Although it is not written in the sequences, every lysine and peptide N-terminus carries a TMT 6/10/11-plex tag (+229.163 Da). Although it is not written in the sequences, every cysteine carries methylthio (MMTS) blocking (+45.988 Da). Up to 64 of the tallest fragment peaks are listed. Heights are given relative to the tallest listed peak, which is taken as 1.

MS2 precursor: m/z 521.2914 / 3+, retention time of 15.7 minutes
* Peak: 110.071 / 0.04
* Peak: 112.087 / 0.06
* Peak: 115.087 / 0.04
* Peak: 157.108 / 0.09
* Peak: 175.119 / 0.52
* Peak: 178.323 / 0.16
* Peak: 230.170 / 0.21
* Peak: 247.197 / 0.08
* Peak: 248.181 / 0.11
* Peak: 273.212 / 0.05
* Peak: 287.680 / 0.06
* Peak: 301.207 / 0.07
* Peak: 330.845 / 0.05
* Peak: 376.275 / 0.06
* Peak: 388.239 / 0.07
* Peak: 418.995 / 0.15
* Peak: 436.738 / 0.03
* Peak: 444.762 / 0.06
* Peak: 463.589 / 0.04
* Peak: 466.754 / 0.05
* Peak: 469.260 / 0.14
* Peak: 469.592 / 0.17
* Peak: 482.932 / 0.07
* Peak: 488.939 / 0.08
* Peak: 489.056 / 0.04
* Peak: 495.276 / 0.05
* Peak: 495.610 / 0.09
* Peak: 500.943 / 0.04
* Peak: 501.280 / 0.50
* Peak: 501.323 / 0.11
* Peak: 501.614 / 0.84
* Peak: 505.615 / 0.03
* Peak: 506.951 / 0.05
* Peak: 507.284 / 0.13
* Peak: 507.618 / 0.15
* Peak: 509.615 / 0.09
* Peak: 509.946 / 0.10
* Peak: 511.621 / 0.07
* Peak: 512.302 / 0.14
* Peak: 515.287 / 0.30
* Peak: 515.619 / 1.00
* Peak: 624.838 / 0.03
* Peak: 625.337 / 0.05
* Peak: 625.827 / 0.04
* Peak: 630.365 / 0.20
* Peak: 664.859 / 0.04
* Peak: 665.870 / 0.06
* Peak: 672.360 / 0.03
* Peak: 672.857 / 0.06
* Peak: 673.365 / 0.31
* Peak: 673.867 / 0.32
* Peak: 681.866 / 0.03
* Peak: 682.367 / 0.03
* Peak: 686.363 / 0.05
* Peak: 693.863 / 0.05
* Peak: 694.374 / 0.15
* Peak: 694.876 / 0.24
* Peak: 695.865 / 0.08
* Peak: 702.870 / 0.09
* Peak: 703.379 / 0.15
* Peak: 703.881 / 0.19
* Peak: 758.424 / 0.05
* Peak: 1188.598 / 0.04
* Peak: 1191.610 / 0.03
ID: ASLEQTERSRR, probability 99%
Mods: only the fixed ones; Mass error: -0.7 ppm; Bond coverage: 7 of 10; Source protein: Myosin-4 (Myh4, Q5SX39); Protein positions: 1694-1704; Taxon: Mus musculus; Observed mass: 1560.852 Da
Fragment ions: 112.087 immonium R-NH3 | 157.108 y1-H2O | 175.119 y1 | 230.170 tag ion | 273.212 a1 | 287.680 y4++ | 301.207 b1 | 388.239 b2 | 466.754 y7++ | 501.323 b3 | 515.287 prec-H2O+++ | 515.619 prec-NH3+++ | 630.365 b4 | 686.363 y5-NH3 | 694.374 b10++ | 694.876 b10++ isotope | 758.424 b5

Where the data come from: The origin of the sample is Mus musculus. Sample conditions: strain: C57BL/6J; material: quadriceps muscle; extract: TiO2 phosphopeptide enrichment (acetyl-lysine flow-through); sex: female; mixed groups: young, aged, aged + Corylin, pooled reference. Proteins were digested with trypsin. Acquired on Orbitrap Fusion Lumos.